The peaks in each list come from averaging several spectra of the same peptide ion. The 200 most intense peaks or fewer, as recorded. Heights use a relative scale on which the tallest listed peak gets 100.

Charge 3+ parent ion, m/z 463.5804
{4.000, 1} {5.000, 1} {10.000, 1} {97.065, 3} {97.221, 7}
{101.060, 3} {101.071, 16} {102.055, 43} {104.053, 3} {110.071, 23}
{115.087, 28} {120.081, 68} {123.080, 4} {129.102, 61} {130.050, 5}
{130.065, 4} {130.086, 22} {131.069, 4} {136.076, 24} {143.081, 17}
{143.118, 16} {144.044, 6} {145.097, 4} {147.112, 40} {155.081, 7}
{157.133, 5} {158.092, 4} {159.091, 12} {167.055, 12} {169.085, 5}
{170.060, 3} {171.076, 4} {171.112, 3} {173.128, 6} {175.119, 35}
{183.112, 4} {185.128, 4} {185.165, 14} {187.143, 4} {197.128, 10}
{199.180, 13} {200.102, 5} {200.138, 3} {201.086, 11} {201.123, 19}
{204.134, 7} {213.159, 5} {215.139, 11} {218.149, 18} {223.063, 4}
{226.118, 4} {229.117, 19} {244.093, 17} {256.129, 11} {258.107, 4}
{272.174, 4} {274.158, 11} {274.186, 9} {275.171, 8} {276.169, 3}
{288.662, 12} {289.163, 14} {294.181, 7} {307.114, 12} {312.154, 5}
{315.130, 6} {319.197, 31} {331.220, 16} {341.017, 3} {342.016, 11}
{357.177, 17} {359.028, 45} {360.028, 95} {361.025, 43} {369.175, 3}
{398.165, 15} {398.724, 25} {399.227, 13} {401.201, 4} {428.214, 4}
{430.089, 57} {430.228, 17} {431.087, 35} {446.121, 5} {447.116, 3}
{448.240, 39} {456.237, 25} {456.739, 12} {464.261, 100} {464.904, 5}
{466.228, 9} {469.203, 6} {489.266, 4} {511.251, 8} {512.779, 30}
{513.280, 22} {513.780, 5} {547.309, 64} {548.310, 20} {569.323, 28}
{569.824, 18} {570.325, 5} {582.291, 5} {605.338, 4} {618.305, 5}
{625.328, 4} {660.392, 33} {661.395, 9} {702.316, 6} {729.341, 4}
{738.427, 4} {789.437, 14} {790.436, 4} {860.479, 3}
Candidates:
1. IDQATAEIVETAK 0.99
Calculated monoisotopic mass: 1387.7195 Da
Matched intensity: 31%
Matched peaks: 147.112 [y1 +K], 218.149 [y2 +A], 319.197 [y3 +T], 448.240 [y4 +E], 547.309 [y5 +V], 274.158 [y5++], 660.392 [y6 +I], 789.437 [y7 +E], 860.479 [y8 +A], 229.117 [b2 +ID], 357.177 [b3 +Q], 428.214 [b4 +A], 729.341 [b7 +TAE], 129.102 [y1-H2O], 130.086 [y1-NH3], 200.138 [y2-H2O], 430.228 [y4-H2O], 511.251 [b5-H2O], 582.291 [b6-H2O], 201.123 [a2], 315.130 [internal DQA], 401.201 [internal VETA], 101.071 [Imm-Q], 102.055 [Imm-E], 548.310 [y5 isotope], 661.395 [y6 isotope], 790.436 [y7 isotope]

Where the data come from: The sample derives from Escherichia coli. The fragmentation method was HCD.